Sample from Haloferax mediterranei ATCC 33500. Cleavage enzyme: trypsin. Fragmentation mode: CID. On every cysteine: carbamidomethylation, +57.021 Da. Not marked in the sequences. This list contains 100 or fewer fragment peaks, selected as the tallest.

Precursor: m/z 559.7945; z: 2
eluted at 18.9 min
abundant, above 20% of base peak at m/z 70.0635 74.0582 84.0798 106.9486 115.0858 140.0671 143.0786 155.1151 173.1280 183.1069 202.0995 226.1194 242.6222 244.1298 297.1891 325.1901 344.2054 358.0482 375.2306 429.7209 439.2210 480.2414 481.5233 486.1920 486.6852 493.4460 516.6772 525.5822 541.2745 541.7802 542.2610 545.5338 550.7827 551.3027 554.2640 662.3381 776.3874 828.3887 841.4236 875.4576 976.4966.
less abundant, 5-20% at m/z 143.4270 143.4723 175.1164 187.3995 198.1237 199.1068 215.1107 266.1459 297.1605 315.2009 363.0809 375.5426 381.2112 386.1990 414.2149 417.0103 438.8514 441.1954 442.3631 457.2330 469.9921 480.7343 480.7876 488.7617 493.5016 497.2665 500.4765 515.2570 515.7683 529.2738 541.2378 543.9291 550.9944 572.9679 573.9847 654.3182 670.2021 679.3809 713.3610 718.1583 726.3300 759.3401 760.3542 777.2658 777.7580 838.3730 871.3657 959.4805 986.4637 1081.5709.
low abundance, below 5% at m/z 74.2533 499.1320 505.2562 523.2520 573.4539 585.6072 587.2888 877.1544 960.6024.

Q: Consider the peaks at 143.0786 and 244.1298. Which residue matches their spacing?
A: The match is threonine (T): gap 101.0512, residue mass 101.0477.

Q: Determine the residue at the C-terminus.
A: Arginine (R)

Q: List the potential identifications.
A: AATVNTGETVR
Reliability: 0.99
Also possible: nothing close

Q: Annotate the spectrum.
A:
imm. T	74.0582
a2	115.0858
b2	143.0786
y1	175.1164
b3-H2O	226.1194
b3	244.1298
b4-H2O	325.1901
y3	375.2306
int. ATVN	386.1990
y8-NH3 2+	429.7209
b5-H2O	439.2210
b5	457.2330
y9-NH3 2+	480.2414
y9 2+	488.7617
y10-H2O 2+	515.2570
y10-NH3 2+	515.7683
p-H2O 2+	550.7827
y6	662.3381
b8-H2O	726.3300
y7-NH3	759.3401
y7	776.3874
b9-NH3	828.3887
y8	875.4576
y9-NH3	959.4805
y9	976.4966

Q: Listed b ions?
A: b2, b3 and b5.